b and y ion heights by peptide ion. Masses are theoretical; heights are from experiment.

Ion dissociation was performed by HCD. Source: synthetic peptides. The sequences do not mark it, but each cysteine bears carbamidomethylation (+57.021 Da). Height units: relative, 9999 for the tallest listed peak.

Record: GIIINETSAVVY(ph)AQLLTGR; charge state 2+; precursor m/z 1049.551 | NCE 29
m=171.113 h=600 [b(2)]
m=175.119 h=700 [y(1)]
m=232.140 h=2199 [y(2)]
m=284.197 h=7699 [b(3)]
m=333.188 h=3798 [y(3)]
m=397.281 h=1100 [b(4)]
m=446.272 h=2700 [y(4)]
m=559.356 h=1999 [y(5)]
m=640.366 h=700 [b(6)]
m=687.415 h=1000 [y(6)]
m=758.452 h=3300 [y(7)]
m=828.446 h=800 [b(8)]
m=1001.482 h=6899 [y(8)]
m=1100.550 h=9999 [y(9)]
m=1199.618 h=8197 [y(10)]
m=1270.656 h=4099 [y(11)]
m=1357.688 h=5400 [y(12)]
m=1458.735 h=5600 [y(13)]
m=1587.778 h=1700 [y(14)]
m=1701.821 h=2900 [y(15)]

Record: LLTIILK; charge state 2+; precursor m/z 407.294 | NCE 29
m=147.113 h=1700 [y(1)]
m=227.175 h=3000 [b(2)]
m=260.197 h=3401 [y(2)]
m=328.223 h=4499 [b(3)]
m=373.281 h=2500 [y(3)]
m=441.307 h=1100 [b(4)]
m=486.365 h=900 [y(4)]
m=587.413 h=9999 [y(5)]
m=700.497 h=3701 [y(6)]

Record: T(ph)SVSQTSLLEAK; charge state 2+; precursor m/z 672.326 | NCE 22
m=147.113 h=600 [y(1)]
m=218.150 h=1800 [y(2)]
m=269.053 h=200 [b(2)]
m=347.193 h=1700 [y(3)]
m=368.122 h=2700 [b(3)]
m=460.277 h=900 [y(4)]
m=488.769 h=300 [y(9)++]
m=538.303 h=1100 [y(10)++]
m=573.361 h=600 [y(5)]
m=581.819 h=300 [y(11)++]
m=660.393 h=1500 [y(6)]
m=761.440 h=3798 [y(7)]
m=889.499 h=1600 [y(8)]
m=976.531 h=9999 [y(9)]
m=1075.599 h=1100 [y(10)]
m=1162.631 h=1200 [y(11)]

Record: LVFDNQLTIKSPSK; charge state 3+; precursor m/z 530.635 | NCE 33
m=147.113 h=1200 [y(1)]
m=213.160 h=5000 [b(2)]
m=234.145 h=800 [y(2)]
m=331.198 h=3401 [y(3)]
m=380.732 h=200 [y(7)++]
m=418.230 h=4199 [y(4)]
m=437.274 h=100 [y(8)++]
m=501.303 h=300 [y(9)++]
m=546.325 h=2300 [y(5)]
m=558.325 h=2800 [y(10)++]
m=615.838 h=3000 [y(11)++]
m=659.409 h=1500 [y(6)]
m=689.372 h=9999 [y(12)++]
m=717.357 h=200 [b(6)]
m=738.906 h=1400 [y(13)++]
m=760.456 h=3999 [y(7)]
m=873.540 h=2199 [y(8)]
m=1001.599 h=400 [y(9)]
m=1115.642 h=300 [y(10)]
m=1230.669 h=300 [y(11)]

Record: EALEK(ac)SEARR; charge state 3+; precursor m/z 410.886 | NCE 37
m=175.119 h=3798 [y(1)]
m=201.087 h=500 [b(2)]
m=201.632 h=2099 [y(3)++]
m=266.154 h=500 [y(4)++]
m=309.670 h=3000 [y(5)++]
m=394.722 h=7797 [y(6)++]
m=402.257 h=800 [y(3)]
m=459.244 h=9999 [y(7)++]
m=515.786 h=4499 [y(8)++]
m=531.300 h=300 [y(4)]
m=551.304 h=900 [y(9)++]
m=618.332 h=1100 [y(5)]
m=788.437 h=100 [y(6)]

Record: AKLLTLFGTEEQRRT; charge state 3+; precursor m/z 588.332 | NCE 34
m=200.139 h=3501 [b(2)]
m=276.167 h=200 [y(2)]
m=280.667 h=400 [y(4)++]
m=313.223 h=1899 [b(3)]
m=345.188 h=300 [y(5)++]
m=426.307 h=300 [b(4)]
m=488.744 h=500 [y(8)++]
m=560.326 h=300 [y(4)]
m=562.278 h=1500 [y(9)++]
m=618.820 h=2700 [y(10)++]
m=666.364 h=200 [b(12)++]
m=669.344 h=5898 [y(11)++]
m=689.369 h=200 [y(5)]
m=725.886 h=7597 [y(12)++]
m=782.428 h=9999 [y(13)++]
m=976.481 h=100 [y(8)]
m=1123.549 h=100 [y(9)]

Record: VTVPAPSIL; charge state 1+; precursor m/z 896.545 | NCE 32
m=201.123 h=600 [b(2)]
m=245.186 h=1100 [y(2)]
m=300.192 h=100 [b(3)]
m=332.218 h=300 [y(3)]
m=397.245 h=500 [b(4)]
m=429.271 h=9999 [y(4)]
m=468.282 h=300 [b(5)]
m=500.308 h=700 [y(5)]
m=565.334 h=300 [b(6)]
m=597.361 h=5097 [y(6)]
m=696.429 h=600 [y(7)]

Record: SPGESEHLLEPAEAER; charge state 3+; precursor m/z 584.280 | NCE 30
m=175.119 h=900 [y(1)]
m=185.092 h=1800 [b(2)]
m=242.114 h=400 [b(3)]
m=304.162 h=200 [y(2)]
m=336.669 h=5000 [y(6)++]
m=362.648 h=1500 [b(7)++]
m=371.156 h=400 [b(4)]
m=375.199 h=1200 [y(3)]
m=419.190 h=1999 [b(8)++]
m=475.733 h=700 [b(9)++]
m=504.241 h=1800 [y(4)]
m=514.275 h=200 [y(9)++]
m=540.254 h=1200 [b(10)++]
m=575.278 h=1800 [y(5)]
m=582.804 h=800 [y(10)++]
m=647.325 h=500 [y(11)++]
m=672.331 h=9999 [y(6)]
m=690.841 h=1100 [y(12)++]
m=724.290 h=1700 [b(7)]
m=783.873 h=4299 [y(14)++]
m=801.374 h=3000 [y(7)]
m=832.400 h=600 [y(15)++]
m=837.374 h=800 [b(8)]
m=914.458 h=2700 [y(8)]
m=950.458 h=500 [b(9)]
m=1027.542 h=500 [y(9)]
m=1079.500 h=800 [b(10)]

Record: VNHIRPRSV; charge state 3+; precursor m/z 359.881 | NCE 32
m=118.086 h=200 [y(1)]
m=205.118 h=200 [y(2)]
m=214.119 h=200 [b(2)]
m=307.690 h=400 [y(5)++]
m=351.178 h=200 [b(3)]
m=359.211 h=500 [b(6)++]
m=364.232 h=1400 [y(6)++]
m=432.762 h=3701 [y(7)++]
m=458.272 h=1800 [y(4)]
m=480.778 h=400 [b(8)++]
m=489.783 h=9999 [y(8)++]
m=614.373 h=200 [y(5)]
m=727.457 h=200 [y(6)]

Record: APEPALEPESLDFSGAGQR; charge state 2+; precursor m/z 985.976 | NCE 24
m=169.097 h=700 [b(2)]
m=298.140 h=1100 [b(3)]
m=360.199 h=400 [y(3)]
m=395.193 h=300 [b(4)]
m=466.230 h=800 [b(5)]
m=488.258 h=200 [y(5)]
m=575.290 h=300 [y(6)]
m=579.314 h=1500 [b(6)]
m=632.302 h=800 [y(12)++]
m=696.823 h=200 [y(13)++]
m=708.356 h=4199 [b(7)]
m=722.358 h=900 [y(7)]
m=837.410 h=9701 [y(16)++]
m=901.931 h=1000 [y(17)++]
m=934.452 h=300 [b(9)]
m=950.469 h=1200 [y(9)]
m=1037.501 h=600 [y(10)]
m=1134.568 h=300 [b(11)]
m=1249.595 h=500 [b(12)]
m=1263.596 h=9999 [y(12)]
m=1392.639 h=3000 [y(13)]
m=1505.723 h=800 [y(14)]
m=1576.760 h=300 [y(15)]
m=1673.813 h=1200 [y(16)]
m=1802.856 h=400 [y(17)]

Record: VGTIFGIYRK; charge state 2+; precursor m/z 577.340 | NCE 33
m=147.113 h=600 [y(1)]
m=157.097 h=800 [b(2)]
m=258.145 h=2500 [b(3)]
m=303.214 h=300 [y(2)]
m=371.229 h=200 [b(4)]
m=392.229 h=900 [y(6)++]
m=448.771 h=500 [y(7)++]
m=466.277 h=1000 [y(3)]
m=499.295 h=500 [y(8)++]
m=527.806 h=800 [y(9)++]
m=579.361 h=700 [y(4)]
m=636.383 h=6098 [y(5)]
m=783.451 h=9999 [y(6)]
m=896.535 h=1700 [y(7)]
m=997.583 h=500 [y(8)]
m=1054.604 h=1400 [y(9)]

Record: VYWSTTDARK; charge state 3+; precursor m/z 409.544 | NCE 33
m=147.113 h=889 [y(1)]
m=187.629 h=444 [y(3)++]
m=263.139 h=889 [b(2)]
m=295.666 h=555 [y(5)++]
m=303.214 h=444 [y(2)]
m=346.190 h=555 [y(6)++]
m=374.251 h=8110 [y(3)]
m=389.706 h=666 [y(7)++]
m=482.746 h=555 [y(8)++]
m=489.278 h=2444 [y(4)]
m=564.278 h=333 [y(9)++]
m=590.326 h=3222 [y(5)]
m=691.373 h=4111 [y(6)]
m=778.405 h=9999 [y(7)]
m=964.485 h=666 [y(8)]